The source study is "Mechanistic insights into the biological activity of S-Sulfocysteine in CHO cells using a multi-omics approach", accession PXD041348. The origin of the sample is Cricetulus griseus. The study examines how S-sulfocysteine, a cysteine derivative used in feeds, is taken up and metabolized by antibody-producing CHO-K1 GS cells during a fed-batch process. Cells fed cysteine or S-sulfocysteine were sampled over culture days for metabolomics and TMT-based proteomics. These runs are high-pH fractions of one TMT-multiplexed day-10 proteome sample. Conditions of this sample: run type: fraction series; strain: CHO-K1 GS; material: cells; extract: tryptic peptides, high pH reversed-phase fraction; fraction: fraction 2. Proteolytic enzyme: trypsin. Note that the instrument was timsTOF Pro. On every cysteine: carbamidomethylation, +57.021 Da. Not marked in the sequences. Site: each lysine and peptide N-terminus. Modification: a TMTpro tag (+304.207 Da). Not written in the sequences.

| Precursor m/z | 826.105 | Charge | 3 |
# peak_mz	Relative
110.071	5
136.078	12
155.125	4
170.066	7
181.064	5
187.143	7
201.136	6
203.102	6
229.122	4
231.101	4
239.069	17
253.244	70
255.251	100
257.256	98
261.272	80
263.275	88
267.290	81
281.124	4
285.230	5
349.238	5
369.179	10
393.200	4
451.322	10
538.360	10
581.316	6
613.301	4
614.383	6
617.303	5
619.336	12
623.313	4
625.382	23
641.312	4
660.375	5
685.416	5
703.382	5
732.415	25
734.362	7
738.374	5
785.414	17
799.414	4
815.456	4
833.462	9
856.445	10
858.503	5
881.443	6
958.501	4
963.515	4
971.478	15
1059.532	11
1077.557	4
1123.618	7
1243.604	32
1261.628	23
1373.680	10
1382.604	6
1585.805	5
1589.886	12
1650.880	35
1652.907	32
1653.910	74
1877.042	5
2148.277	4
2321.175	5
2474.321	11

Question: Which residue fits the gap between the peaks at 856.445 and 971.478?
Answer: A gap of 115.033 fits aspartate (D), residue mass 115.027.

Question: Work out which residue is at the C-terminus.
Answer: K, lysine.

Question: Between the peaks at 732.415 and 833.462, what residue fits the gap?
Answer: Gap of 101.047 observed, consistent with residue mass 101.048 for threonine (T).

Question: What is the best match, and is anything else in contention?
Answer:
1. QEGLTEDTTLLDACSSK [0.90]

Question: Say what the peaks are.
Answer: 732.415 [b4]; 625.382 [y3]; 1261.628 [b9-H2O]; 785.414 [y4]; 971.478 [y6]; 619.336 [b3]; 1059.532 [b7-H2O]; 856.445 [y5]; 538.360 [y2]; 451.322 [y1]; 833.462 [b5]; 815.456 [b5-H2O]; 1077.557 [b7]

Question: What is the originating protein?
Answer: Nesprin-2 (Syne2, A0A9J7G3Y9), residues 1416 to 1432 (not unique: other genes encoding it, 1).

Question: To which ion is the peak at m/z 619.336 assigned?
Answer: m/z 619.336 represents b3, namely the first 3 residues (QEG), charge 1+.